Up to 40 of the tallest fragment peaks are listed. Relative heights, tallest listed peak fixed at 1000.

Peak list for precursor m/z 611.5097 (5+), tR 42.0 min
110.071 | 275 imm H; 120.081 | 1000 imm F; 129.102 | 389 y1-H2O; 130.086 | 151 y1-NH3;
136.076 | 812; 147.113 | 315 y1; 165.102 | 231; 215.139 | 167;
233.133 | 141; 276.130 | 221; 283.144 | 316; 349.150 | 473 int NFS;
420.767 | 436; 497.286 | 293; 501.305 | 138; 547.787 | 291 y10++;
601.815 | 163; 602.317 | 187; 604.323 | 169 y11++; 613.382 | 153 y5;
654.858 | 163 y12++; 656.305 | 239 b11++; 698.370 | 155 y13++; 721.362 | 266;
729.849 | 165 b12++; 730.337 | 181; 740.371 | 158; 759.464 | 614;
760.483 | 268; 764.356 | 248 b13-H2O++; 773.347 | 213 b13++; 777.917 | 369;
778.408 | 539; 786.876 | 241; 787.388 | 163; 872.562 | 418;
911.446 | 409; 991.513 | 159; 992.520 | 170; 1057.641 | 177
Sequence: FRTPSELHNDNFSLSTIAEGSHPNVRK
Reliability: fairly confident, 90%
PTMs: none
Molecular formula: C132H205N41O43
Theoretical neutral mass: 3052.5115 Da
Backbone bonds with an ion: 9 of 26
Observed mass: 3052.512 Da

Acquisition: The study covers Homo sapiens and Mus musculus. The sample: strain: C57BL/6; material: cerebellum; genotype: wild type; extract: whole tissue lysate (8 M urea); method: Orbitrap Exploris 480. Proteins were subjected to digestion with trypsin. Acquired with HCD fragmentation.